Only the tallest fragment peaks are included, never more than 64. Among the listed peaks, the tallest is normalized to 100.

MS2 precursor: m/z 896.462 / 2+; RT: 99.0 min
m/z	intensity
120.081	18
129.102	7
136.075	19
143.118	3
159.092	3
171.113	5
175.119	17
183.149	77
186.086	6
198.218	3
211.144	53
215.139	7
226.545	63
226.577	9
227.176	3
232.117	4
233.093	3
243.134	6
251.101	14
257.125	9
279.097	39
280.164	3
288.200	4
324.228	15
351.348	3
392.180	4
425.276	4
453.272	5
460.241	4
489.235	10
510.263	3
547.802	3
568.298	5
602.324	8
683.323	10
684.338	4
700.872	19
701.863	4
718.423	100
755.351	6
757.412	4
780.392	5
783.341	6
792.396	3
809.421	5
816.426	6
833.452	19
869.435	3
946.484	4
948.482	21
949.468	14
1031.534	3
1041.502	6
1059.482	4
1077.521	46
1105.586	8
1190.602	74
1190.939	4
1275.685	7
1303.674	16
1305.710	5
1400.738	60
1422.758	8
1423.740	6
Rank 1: YDIPILEDDPYGLLR (0.99)
Modifications: none | Molecular formula: C83H126N18O26 | Matched intensity: 73% | Bond coverage: 10 of 14 | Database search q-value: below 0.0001 | Residues the ladder does not order: Y1-D2, P10-L13
Peak labels: 718.423: y_6, 183.149: int(IP-28), 1190.602: y_10, 1400.738: y_12, 211.144: int(IP), 1077.521: y_9, 279.097: b_2, 948.482: y_8, 700.872: y_12^2, 833.452: y_7, 136.075: Y immonium, 175.119: y_1, 1303.674: y_11, 324.228: int(IPI), 251.101: a_2, 683.323: int(PILEDD), 489.235: b_4, 602.324: b_5, 215.139: int(LE-28), 243.134: int(LE), 816.426: y_7-17, 568.298: int(PILED), 453.272: int(PILE), 171.113: int(GL), 392.180: b_3, 288.200: y_2, 757.412: y_13^2, 143.118: int(GL-28), 227.176: int(IL)

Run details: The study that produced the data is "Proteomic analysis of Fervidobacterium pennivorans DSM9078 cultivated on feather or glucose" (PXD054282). The sample is from Fervidobacterium pennivorans DSM 9078. Experimental condition: strain: DSM 9078; genome: CP003260. The digesting enzyme was trypsin. What were the spectra measured on? Orbitrap Exploris 480.